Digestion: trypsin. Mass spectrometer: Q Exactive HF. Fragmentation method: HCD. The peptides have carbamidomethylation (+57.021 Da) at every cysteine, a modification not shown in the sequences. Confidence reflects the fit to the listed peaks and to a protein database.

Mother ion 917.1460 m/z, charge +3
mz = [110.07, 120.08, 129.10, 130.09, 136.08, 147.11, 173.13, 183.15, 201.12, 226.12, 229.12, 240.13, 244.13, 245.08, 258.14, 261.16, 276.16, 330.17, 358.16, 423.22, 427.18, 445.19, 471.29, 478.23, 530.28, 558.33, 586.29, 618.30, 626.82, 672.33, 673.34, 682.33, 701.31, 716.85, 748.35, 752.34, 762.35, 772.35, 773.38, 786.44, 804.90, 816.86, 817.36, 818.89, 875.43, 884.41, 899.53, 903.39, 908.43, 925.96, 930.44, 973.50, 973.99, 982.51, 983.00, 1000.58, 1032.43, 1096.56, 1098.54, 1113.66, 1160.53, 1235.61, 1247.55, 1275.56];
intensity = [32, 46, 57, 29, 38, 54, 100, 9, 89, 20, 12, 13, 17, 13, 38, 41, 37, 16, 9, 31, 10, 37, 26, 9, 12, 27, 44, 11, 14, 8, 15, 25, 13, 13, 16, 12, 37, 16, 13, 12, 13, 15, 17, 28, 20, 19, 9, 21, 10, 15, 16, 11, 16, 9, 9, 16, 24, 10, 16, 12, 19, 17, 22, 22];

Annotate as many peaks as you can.
y1: 147.11
y2: 261.16
y4: 471.29
y5: 558.33
y7: 786.44
y8: 899.53
y9: 1000.58
y10: 1113.66
b2: 229.12
b4: 445.19
b6: 672.33
b8: 884.41
b10: 1098.54
b11: 1235.61
b11++: 618.30
b12++: 682.33
b13++: 762.35
b14++: 818.89
b15++: 875.43
b16++: 925.96
b17++: 982.51
b19++: 1096.56
y1-H2O: 129.10
y1-NH3: 130.09
y2-NH3: 244.13
b4-H2O: 427.18
b17-H2O++: 973.50
b17-NH3++: 973.99
a2: 201.12
internal ISE: 330.17
immonium H: 110.07

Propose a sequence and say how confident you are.
DISEARPDITHQCLLTLLDSPINK 99%

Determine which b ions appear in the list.
b2, b4, b6, b8, b10, b11, b12, b13, b14, b15, b16, b17 and b19.

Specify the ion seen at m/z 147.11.
m/z 147.11 = y1; the last residue (K), charge 1+.

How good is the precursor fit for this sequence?
Against the calculated m/z of 917.1445, the error is +1.7 ppm.

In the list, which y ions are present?
y1, y2, y4, y5, y7, y8, y9 and y10.